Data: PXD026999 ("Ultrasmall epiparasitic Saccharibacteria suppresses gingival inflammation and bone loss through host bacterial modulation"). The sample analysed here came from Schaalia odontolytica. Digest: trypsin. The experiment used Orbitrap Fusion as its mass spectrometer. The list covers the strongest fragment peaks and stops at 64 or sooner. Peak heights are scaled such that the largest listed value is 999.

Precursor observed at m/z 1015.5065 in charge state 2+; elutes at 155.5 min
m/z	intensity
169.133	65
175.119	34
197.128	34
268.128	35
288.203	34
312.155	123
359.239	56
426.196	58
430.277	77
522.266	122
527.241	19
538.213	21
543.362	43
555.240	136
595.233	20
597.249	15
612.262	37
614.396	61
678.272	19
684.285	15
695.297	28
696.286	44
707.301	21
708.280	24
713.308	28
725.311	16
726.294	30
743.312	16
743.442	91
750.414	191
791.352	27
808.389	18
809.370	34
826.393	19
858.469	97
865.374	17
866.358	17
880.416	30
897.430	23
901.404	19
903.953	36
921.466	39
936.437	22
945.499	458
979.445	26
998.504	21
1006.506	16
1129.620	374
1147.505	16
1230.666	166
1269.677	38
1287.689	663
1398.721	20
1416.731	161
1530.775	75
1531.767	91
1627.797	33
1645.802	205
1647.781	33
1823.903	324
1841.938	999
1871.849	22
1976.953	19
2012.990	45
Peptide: STPVDNEGTLASDEALAALR
Match probability: 99%
Mods: none; Molecular formula: C84H140N24O34; Calculated mass: 2028.9964 Da; Precursor mass error: +1.0 ppm; Order taken from the database: S1-T2, P3-V4, L10-A11
Ions assigned: {"169.13": "int PV-28", "175.12": "y1", "197.13": "int PV", "268.13": "b3-18", "288.20": "y2", "312.16": "int PVD", "359.24": "y3", "426.20": "int PVDN", "430.28": "y4", "543.36": "y5", "555.24": "int PVDNE", "597.25": "b6-17", "612.26": "int PVDNEG", "614.40": "y6", "725.31": "b7-18", "726.29": "b7-17", "743.44": "y7", "858.47": "y8", "921.47": "y18(2+)", "945.50": "y9", "1006.51": "precursor-18(2+)", "1129.62": "y11", "1230.67": "y12", "1269.68": "y13-18", "1287.69": "y13", "1398.72": "y14-18", "1416.73": "y14", "1530.78": "y15", "1531.77": "y15 isotope", "1627.80": "y16-18", "1645.80": "y16", "1823.90": "y18-18", "1841.94": "y18"}